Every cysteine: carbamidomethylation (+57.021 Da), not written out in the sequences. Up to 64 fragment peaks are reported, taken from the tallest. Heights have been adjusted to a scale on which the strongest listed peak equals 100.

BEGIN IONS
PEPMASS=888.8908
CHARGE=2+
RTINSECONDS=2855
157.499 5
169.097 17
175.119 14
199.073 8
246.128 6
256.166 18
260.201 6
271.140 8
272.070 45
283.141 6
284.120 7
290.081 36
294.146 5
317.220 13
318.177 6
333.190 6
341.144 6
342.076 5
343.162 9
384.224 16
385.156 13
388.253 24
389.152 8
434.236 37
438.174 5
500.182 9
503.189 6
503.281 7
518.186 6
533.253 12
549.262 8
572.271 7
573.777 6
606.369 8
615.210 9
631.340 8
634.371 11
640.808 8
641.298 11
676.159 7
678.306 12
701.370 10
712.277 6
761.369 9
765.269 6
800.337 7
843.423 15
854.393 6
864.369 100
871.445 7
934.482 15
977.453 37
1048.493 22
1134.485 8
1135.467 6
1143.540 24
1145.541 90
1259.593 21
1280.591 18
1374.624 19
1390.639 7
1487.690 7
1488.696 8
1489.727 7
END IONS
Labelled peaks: 175.119 -> y1 +R, 333.190 -> y3 +GT, 434.236 -> y4 +T, 549.262 -> y5 +D, 678.306 -> y6 +E, 864.369 -> y8 +GE, 977.453 -> y9 +I, 1048.493 -> y10 +A, 1145.541 -> y11 +P, 1259.593 -> y12 +N, 1374.624 -> y13 +D, 1487.690 -> y14 +L, 290.081 -> b2 +EC, 518.186 -> b4 +LD, 272.070 -> b2-H2O, 385.156 -> b3-H2O, 500.182 -> b4-H2O, 615.210 -> b5-NH3, 169.097 -> int PA, 283.141 -> int NPA, 343.162 -> int LDN, 389.152 -> int CLD, 503.189 -> int CLDN, 1488.696 -> y14 isotope
Plausible peptides:
* ECLDNPAIGEEDTGTR (confidence 99%)
Formula: C70H113N21O31S
Matched intensity: 59%
Protein: HTH-type transcriptional regulator (Rmet_3853, Q1LGK5)
Order not fixed by the main ion series: E1-C2, G9-E10, G14-T15

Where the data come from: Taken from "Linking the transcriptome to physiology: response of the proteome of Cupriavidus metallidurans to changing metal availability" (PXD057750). The biological source of the sample is Cupriavidus metallidurans CH34. Recorded for this sample: medium: Tris-buffered mineral salt medium with sodium gluconate. Peptides were generated by digestion with trypsin. How were the spectra acquired? On Orbitrap Exploris 480, using HCD.